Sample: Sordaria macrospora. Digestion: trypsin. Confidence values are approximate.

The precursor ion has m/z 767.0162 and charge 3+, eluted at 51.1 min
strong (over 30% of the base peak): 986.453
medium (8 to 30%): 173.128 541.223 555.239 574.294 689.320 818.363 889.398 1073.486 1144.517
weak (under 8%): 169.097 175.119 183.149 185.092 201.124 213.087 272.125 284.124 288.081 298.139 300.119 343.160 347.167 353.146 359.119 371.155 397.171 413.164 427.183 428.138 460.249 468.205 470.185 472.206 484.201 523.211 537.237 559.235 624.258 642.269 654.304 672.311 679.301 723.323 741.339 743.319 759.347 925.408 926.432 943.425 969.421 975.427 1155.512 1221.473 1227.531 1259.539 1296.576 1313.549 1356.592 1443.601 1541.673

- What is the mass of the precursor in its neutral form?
  Applying (m/z − 1.00728) × 3 yields 2298.027 Da.

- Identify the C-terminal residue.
  R (arginine).

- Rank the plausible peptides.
  SLN(deam)GDALSPSPDASPAEDNIGDR
Conf.: probable
Close rivals: -

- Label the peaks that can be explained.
  169.097 [internal PA]; 173.128 [a2]; 175.119 [y1]; 185.092 [internal SP]; 201.124 [b2]; 213.087 [internal PD]; 272.125 [internal SPS]; 284.124 [internal PDA]; 288.081 [internal N(deam)GD]; 298.139 [b3-H2O]; 300.119 [internal SPD]; 343.160 [internal DNI]; 347.167 [y3]; 359.119 [internal EDN]; 371.155 [internal SPDA]; 397.171 [internal PSPD]; 413.164 [internal PAED]; 460.249 [y4]; 468.205 [internal PSPDA]; 470.185 [b5-H2O]; 472.206 [internal EDNI]; 537.237 [y10 2+]; 541.223 [b6-H2O]; 555.239 [internal PSPDAS]; 559.235 [b6]; 574.294 [y5]; 654.304 [b7-H2O]; 672.311 [b7]; 689.320 [y6]; 741.339 [b8-H2O]; 759.347 [b8]; 818.363 [y7]; 889.398 [y8]; 925.408 [b10-H2O]; 943.425 [b10]; 969.421 [y9-NH3]; 986.453 [y9]; 1073.486 [y10]; 1144.517 [y11]; 1155.512 [b12]; 1259.539 [y12]; 1296.576 [b14-NH3]; 1356.592 [y13]

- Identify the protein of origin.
  DEAD/DEAH box helicase (SMACR_01134, A0A8S8ZM46), residues 221 to 243.

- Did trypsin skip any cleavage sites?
  Zero missed sites.

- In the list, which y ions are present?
  y1, y3, y4, y5, y6, y7, y8, y9, y10, y11, y12 and y13.

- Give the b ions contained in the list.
  b2, b6, b7, b8, b10 and b12.